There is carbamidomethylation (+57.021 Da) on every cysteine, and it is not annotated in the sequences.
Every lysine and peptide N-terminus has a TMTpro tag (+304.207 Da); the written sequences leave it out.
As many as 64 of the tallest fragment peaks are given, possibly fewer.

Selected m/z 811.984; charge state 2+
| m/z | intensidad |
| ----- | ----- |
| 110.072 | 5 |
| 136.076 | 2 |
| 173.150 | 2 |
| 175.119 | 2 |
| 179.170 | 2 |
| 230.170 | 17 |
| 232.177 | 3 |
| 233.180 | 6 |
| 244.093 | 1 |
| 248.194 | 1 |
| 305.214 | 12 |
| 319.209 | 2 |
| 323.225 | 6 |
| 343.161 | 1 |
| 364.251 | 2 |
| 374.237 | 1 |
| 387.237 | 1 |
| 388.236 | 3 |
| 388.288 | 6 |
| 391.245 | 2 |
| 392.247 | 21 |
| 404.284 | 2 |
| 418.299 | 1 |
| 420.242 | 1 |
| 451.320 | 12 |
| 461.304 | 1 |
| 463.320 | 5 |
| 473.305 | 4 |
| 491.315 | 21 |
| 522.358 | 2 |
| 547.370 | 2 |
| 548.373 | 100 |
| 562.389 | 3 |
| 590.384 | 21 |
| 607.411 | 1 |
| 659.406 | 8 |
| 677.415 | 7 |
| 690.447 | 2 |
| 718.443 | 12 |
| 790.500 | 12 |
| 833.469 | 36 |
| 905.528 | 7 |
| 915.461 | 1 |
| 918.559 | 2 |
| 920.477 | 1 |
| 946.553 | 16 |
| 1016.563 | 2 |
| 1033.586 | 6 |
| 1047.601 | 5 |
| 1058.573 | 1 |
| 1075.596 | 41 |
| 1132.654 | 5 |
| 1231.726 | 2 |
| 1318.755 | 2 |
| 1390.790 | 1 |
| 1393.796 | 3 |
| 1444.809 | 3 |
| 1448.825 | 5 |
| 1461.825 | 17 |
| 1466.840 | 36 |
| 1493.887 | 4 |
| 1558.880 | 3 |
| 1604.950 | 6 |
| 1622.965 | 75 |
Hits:
1. SVVQDLEPK: 0.99
Mods: only the fixed ones
Calculated mass: 1621.9536 Da
Intensity explained: 75%
Bond coverage: 8 of 8
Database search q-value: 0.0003
Protein: Protein 4.1 (EPB41, A0A9F2N8W3)
Location: 608-616
Organism: Python bivittatus
Stretches of unproven order: none
Annotation:
548.373	y2
1622.965	parent
1075.596	b7
833.469	b5
392.247	b1
590.384	b3
491.315	b2
946.553	b6
305.214	intact tag
451.320	y1
790.500	y4
718.443	b4
659.406	y3-H2O
677.415	y3
905.528	y5
1033.586	y6
1132.654	y7
463.320	a2
1047.601	a7
473.305	b2-H2O
562.389	a3
1016.563	y6-NH3
918.559	a6
1231.726	y8
364.251	a1
690.447	a4
244.093	QD internal
1058.573	b7-NH3
343.161	VQD internal
387.237	y4-NH3++

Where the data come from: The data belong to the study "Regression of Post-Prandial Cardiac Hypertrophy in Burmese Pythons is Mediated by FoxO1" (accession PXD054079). The analysed material came from Python bivittatus. Sample conditions: material: heart ventricle tissue; mixed: pooled feeding timepoints (TMT multiplex). For digestion, trypsin was used. Recorded on Q Exactive HF-X. Where isotope peaks gave a fragment's charge, it was converted to its singly charged m/z.